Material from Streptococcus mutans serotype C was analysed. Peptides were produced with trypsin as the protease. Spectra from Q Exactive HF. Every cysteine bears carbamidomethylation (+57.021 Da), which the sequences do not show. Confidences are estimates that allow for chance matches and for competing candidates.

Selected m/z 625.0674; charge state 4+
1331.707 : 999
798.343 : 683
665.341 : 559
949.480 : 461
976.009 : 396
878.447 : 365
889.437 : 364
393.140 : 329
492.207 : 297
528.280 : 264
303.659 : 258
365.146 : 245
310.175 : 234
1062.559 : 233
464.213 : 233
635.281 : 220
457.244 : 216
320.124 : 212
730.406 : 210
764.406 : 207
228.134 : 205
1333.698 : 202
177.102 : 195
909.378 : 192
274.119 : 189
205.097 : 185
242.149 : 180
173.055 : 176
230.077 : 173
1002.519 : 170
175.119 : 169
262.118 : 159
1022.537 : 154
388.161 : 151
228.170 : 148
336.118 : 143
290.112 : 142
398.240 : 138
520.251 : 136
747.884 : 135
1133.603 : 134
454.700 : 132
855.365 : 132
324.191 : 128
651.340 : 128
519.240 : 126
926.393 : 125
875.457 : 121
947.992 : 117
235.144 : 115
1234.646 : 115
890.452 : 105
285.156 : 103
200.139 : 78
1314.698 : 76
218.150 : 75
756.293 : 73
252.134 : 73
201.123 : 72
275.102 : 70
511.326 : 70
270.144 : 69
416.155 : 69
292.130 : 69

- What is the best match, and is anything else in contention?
  N[+0.9840]GFGGIGGDYVKPTALANVHAFYK 95%

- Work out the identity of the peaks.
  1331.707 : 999 y12
798.343 : 683 ?
665.341 : 559 y5
949.480 : 461 y8
976.009 : 396 y18^2+
878.447 : 365 y7
889.437 : 364 ?
393.140 : 329 int(GGDY)
492.207 : 297 ?
528.280 : 264 y4
303.659 : 258 ?
365.146 : 245 ?
310.175 : 234 y2
1062.559 : 233 y9
464.213 : 233 ?
635.281 : 220 ?
457.244 : 216 y3
320.124 : 212 b3
730.406 : 210 y13^2+
764.406 : 207 y6
228.134 : 205 int(GGI)
1333.698 : 202 ?
177.102 : 195 ?
909.378 : 192 ?
274.119 : 189 ?
205.097 : 185 ?
242.149 : 180 ?
173.055 : 176 b2
230.077 : 173 int(GGD)
1002.519 : 170 ?
175.119 : 169 ?
262.118 : 159 int(GFG)
1022.537 : 154 ?
388.161 : 151 ?
228.170 : 148 ?
336.118 : 143 int(GDY)
290.112 : 142 ?
398.240 : 138 int(KPTA)
520.251 : 136 ?
747.884 : 135 ?
1133.603 : 134 y10
454.700 : 132 ?
855.365 : 132 ?
324.191 : 128 ?
651.340 : 128 ?
519.240 : 126 ?
926.393 : 125 ?
875.457 : 121 ?
947.992 : 117 ?
235.144 : 115 ?
1234.646 : 115 y11
890.452 : 105 ?
285.156 : 103 int(ANV)
200.139 : 78 ?
1314.698 : 76 y12-17
218.150 : 75 ?
756.293 : 73 ?
252.134 : 73 int(PTA-18)
201.123 : 72 ?
275.102 : 70 ?
511.326 : 70 ?
270.144 : 69 int(PTA)
416.155 : 69 b5-18
292.130 : 69 a3

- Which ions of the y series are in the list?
  y2, y3, y4, y5, y6, y7, y8, y9, y10, y11, y12, y13 and y18.

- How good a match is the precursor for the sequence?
  With a calculated m/z of 625.0682, the error comes to -1.3 ppm.

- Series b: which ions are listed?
  b2 and b3.